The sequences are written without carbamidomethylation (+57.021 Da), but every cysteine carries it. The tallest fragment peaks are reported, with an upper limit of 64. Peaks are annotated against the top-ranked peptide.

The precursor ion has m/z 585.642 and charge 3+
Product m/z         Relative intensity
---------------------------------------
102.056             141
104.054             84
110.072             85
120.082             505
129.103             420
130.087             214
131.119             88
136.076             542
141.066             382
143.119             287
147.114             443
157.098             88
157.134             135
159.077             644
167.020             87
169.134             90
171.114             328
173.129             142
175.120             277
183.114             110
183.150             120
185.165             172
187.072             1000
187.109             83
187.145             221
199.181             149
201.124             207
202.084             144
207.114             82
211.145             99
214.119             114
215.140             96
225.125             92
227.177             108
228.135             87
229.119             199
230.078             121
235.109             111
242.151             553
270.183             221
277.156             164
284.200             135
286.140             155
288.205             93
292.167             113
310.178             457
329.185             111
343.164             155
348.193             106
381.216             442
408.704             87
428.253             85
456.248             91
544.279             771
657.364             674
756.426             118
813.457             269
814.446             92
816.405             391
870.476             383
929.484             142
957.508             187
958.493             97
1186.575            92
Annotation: {"y1 +K": 147.114, "y2 +Y": 310.178, "y3 +A": 381.216, "y4 +Y": 544.279, "y5 +I": 657.364, "y5^2+": 329.185, "y6 +V": 756.426, "y7 +G": 813.457, "y8 +G": 870.476, "y9 +S": 957.508, "y11 +DN": 1186.575, "b2 +GE": 187.072, "b3 +V": 286.140, "b4 +G": 343.164, "b5 +L": 456.248, "y1-18": 129.103, "y1-17": 130.087, "y2-18": 292.167, "a2": 159.077, "a5": 428.253, "int. GL-28": 143.119, "int. VG": 157.098, "int. GL": 171.114, "int. LL-28": 199.181, "int. EV-28": 201.124, "int. NS": 202.084, "int. YA-28": 207.114, "int. GGV": 214.119, "int. LL": 227.177, "int. EV": 229.119, "int. DN": 230.078, "int. YA": 235.109, "int. VGL": 270.183, "int. IY": 277.156, "int. GLL": 284.200, "int. IYA": 348.193, "imm. E": 102.056, "imm. Y": 136.076}
Putative IDs:
* GEVGLLDNSGGVIYAYK: 99%
Mods: none
Elemental formula: C79H123N19O26
Monoisotopic mass: 1753.8887 Da
Share of listed intensity explained: 70%
Protein: Peroxisomal sarcosine oxidase (PIPOX, Q9P0Z9)
Location: 137-153
Precursor neutral mass: 1753.904 Da

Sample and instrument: The origin of the sample is Homo sapiens. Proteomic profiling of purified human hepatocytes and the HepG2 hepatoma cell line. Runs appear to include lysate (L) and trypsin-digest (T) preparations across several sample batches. The sample: method: Q Exactive, LC-MS/MS. Protease: trypsin. The fragments were produced by HCD.